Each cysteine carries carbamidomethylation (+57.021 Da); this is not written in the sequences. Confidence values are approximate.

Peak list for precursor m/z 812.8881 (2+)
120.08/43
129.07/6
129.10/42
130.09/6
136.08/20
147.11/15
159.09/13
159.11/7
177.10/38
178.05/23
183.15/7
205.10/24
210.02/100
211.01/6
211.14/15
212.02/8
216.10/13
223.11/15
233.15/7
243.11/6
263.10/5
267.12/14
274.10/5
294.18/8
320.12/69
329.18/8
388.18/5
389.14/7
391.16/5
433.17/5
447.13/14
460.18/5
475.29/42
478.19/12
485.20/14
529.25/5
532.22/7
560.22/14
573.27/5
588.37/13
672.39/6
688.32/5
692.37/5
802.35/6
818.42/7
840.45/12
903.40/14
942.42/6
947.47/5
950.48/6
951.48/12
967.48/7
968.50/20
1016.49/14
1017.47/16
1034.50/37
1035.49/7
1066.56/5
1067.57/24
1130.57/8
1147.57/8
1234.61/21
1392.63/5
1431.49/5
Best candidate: GFDASLSEDDIKNTL 0.99
PTMs: none | Formula: C69H109N17O28 | Calculated mass: 1623.7628 Da | Precursor error: -0.7 ppm | Intensity explained: 46% | Measured neutral mass: 1623.762 Da | Specificity: one end was not made by the enzyme
Peak labels: imm. F (120.08), a2 (177.10), b2 (205.10), internal NT (216.10), y2 (233.15), internal FD (263.10), internal DAS (274.10), b3 (320.12), y3-H2O (329.18), b4 (391.16), internal SEDD (447.13), b5-H2O (460.18), y4 (475.29), b5 (478.19), b6-H2O (573.27), y5 (588.37), y7 (818.42), y8 (947.47), y9-H2O (1016.49), y9-NH3 (1017.47), y9 (1034.50), y10-NH3 (1130.57), y10 (1147.57), y11 (1234.61), b13 (1392.63)

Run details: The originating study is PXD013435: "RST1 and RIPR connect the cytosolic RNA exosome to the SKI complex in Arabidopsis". The origin of the sample is Arabidopsis thaliana. The sample: strain: Col-0; material: flower buds. Enzyme: trypsin. The instrument used was Q Exactive.